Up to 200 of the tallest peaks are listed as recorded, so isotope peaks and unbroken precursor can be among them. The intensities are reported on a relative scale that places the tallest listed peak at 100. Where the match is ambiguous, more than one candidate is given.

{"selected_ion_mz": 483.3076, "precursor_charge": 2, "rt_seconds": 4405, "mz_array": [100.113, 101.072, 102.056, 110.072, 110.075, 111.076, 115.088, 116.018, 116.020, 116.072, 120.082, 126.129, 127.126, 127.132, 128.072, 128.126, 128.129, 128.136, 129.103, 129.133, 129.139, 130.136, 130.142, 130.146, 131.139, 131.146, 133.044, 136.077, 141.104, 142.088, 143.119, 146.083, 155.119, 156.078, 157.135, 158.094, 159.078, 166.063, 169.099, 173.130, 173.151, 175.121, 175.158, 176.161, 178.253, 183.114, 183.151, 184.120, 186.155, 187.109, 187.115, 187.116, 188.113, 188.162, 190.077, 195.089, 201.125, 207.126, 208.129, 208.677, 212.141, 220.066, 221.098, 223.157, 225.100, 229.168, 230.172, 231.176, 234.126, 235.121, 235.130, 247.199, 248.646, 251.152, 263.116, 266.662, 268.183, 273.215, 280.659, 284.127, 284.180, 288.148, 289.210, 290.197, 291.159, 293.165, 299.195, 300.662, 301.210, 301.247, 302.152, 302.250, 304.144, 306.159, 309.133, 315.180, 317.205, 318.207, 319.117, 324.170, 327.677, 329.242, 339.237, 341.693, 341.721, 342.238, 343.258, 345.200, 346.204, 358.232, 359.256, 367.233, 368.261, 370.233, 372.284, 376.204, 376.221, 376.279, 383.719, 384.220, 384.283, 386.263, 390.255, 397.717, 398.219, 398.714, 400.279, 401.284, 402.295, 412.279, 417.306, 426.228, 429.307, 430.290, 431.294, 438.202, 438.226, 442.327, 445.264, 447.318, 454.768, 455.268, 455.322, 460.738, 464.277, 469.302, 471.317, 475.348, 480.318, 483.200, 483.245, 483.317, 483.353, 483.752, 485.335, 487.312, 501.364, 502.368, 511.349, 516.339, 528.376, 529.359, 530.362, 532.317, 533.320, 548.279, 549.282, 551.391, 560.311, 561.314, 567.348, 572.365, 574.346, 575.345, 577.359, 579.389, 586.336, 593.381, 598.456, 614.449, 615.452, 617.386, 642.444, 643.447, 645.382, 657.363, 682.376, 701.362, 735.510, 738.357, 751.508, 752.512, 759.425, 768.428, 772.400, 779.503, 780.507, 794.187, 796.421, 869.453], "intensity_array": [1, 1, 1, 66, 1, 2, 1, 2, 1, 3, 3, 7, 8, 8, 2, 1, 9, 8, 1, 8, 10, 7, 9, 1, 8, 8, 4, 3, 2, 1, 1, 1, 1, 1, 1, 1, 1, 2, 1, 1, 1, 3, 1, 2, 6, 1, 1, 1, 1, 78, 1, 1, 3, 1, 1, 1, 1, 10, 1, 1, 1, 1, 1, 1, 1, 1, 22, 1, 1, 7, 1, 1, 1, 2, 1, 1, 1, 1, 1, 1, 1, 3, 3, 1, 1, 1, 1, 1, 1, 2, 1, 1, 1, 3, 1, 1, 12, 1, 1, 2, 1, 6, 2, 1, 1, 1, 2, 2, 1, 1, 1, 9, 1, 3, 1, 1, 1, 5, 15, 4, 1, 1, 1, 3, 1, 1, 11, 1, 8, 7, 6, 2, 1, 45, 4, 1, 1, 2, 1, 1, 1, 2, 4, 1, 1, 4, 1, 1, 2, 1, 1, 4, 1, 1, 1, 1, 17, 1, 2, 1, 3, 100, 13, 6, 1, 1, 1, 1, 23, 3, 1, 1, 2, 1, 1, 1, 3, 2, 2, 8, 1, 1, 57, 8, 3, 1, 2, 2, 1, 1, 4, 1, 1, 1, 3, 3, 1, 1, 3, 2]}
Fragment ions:
y2 187.109
y3 324.170
b1 317.205
b2 430.290
b3 529.359
b4 642.444
b5 779.503
b5++ 390.255
y2-H2O 169.099
y3-H2O 306.159
b2-H2O 412.279
b3-H2O 511.349
a1 289.210
a2 402.295
a3 501.364
a4 614.449
a5 751.508
int. HP-CO 207.126
int. IH-CO 223.157
int. HP 235.121
int. IH 251.152
imm H 110.072
tag ion 230.172
reporter ion 126.129
reporter ion 127.126
reporter ion 127.132
reporter ion 128.126
reporter ion 128.129
reporter ion 128.136
reporter ion 129.133
reporter ion 129.139
reporter ion 130.136
reporter ion 130.142
reporter ion 130.146
reporter ion 131.139
reporter ion 131.146
imm H isotope 111.076
y2 isotope 188.113
int. HP-CO isotope 208.129
tag ion isotope 231.176
b1 isotope 318.207
b2 isotope 431.294
a3 isotope 502.368
b3 isotope 530.362
a4 isotope 615.452
b4 isotope 643.447
a5 isotope 752.512
b5 isotope 780.507
Possible peptides:
#1 (tmt)-SLVIHPA	80%
#2 other	20%

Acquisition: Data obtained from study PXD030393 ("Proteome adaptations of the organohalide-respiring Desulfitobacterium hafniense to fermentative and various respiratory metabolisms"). Sample origin: Desulfitobacterium hafniense DCB-2. Sample conditions: strain: DCB-2; material: cells; extract: OFF-Gel peptide fraction; fraction: 09. The sample was digested using trypsin. Precursors were fragmented using HCD; instrument: Orbitrap Fusion Lumos.